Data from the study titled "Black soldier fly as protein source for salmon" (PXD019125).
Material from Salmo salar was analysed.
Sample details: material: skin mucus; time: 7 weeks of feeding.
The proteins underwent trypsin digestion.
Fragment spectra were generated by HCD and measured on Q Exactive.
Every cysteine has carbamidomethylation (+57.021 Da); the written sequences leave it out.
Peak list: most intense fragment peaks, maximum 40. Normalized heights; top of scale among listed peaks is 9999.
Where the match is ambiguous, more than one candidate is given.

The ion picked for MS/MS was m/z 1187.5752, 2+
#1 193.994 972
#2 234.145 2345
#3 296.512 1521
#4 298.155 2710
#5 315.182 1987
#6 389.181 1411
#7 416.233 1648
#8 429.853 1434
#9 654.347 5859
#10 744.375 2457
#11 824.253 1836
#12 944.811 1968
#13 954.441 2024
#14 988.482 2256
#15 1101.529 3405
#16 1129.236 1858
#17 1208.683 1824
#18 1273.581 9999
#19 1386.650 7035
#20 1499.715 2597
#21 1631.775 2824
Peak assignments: 234.145 = y2 | 654.347 = y6 | 954.441 = y9 | 1101.529 = y10 | 1273.581 = y12 | 1386.650 = y13 | 1499.715 = y14 | 315.182 = b2 | 416.233 = b3 | 744.375 = b6 | 988.482 = b8 | 298.155 = b2-17
Peptide call: WKTDNVMILGDFNADGSYLSK, very high
PTMs: none
Elemental formula: C106H160N26O34S
Intensity explained: 74%
Bonds covered: 10 of 20
Measured neutral mass: 2373.136 Da